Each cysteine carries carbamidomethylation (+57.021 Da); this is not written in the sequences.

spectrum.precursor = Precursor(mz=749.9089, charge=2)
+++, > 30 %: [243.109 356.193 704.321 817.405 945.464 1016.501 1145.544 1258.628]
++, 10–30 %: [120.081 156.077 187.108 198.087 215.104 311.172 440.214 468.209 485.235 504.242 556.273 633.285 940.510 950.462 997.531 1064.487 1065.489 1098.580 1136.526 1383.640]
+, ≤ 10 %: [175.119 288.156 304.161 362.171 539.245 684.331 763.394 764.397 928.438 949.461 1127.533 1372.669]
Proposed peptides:
- SVTLTGPPESIQAAK (fairly high)
Chemical formula: C65H111N17O23 | Monoisotopic mass: 1497.8039 Da | Mass error: -0.4 ppm | Intensity explained: 8% | Bond coverage: 5 of 14 | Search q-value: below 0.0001 | Neutral mass: 1497.803 Da | Stretches of unproven order: S1-V2, P7-K15
Peak annotations:
| m/z | ion |
|---|---|
| 187.108 | b2 |
| 288.156 | b3 |
| 940.510 | y9 |
| 997.531 | y10 |
| 1098.580 | y11 |

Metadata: Sample from Scophthalmus maximus. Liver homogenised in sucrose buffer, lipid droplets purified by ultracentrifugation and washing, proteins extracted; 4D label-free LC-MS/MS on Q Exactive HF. The sample: material: liver lipid droplets; time: 48 hours post-injection; treatment: PBS injection (control). Protease: trypsin. Spectra were recorded on Q Exactive HF using HCD fragmentation.